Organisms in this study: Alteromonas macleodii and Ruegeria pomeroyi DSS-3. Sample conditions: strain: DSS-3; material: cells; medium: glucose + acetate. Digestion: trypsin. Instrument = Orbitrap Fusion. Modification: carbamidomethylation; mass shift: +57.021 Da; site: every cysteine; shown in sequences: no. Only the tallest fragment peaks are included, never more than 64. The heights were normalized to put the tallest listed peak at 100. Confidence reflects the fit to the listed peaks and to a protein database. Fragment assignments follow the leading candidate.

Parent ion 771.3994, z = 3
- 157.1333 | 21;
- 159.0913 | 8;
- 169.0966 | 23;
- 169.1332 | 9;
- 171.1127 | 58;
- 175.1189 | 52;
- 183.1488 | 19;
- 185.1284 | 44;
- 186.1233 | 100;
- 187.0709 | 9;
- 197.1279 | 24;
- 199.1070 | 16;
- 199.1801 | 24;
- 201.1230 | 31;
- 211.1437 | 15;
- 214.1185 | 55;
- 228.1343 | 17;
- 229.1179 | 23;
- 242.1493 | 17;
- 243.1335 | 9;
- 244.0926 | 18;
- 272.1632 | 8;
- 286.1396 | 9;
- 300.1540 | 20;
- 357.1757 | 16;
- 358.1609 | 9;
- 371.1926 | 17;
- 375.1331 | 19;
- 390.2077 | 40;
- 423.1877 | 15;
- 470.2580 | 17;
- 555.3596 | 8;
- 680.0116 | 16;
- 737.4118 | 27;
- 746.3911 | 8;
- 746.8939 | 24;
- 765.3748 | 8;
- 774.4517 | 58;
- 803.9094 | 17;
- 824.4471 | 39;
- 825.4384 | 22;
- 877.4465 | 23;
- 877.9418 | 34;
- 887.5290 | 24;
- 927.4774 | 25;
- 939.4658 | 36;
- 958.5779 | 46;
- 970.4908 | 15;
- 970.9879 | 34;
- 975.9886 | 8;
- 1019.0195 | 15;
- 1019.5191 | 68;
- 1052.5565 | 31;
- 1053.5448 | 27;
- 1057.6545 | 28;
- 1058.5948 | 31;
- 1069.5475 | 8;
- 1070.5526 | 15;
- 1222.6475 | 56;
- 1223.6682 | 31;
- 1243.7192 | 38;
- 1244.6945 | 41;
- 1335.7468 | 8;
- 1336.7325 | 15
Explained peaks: y1 +R = 175.1189, y4 +SAG = 390.2077, y7 +PHI = 737.4118, y8 +S = 824.4471, y9 +D = 939.4658, y10 +L = 1052.5565, y12 +GL = 1222.6475, y13 +L = 1335.7468, b2 +NV = 214.1185, b20(2+) = 1069.5475, y18-NH3(2+) = 975.9886, a2 = 186.1233, internal ISA = 272.1632, internal QDL = 357.1757, internal DLE = 358.1609, internal MQD = 375.1331
Possible sequences:
  NVMQDLEFLGLLDSPHISAGR (prob. 90%)
Backbone bonds with an ion: 9 of 20; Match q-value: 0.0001; Precursor neutral mass: 2311.176 Da; Stretches of unproven order: N1-V2, M3-F8, G10-L11, P15-I17, S18-G20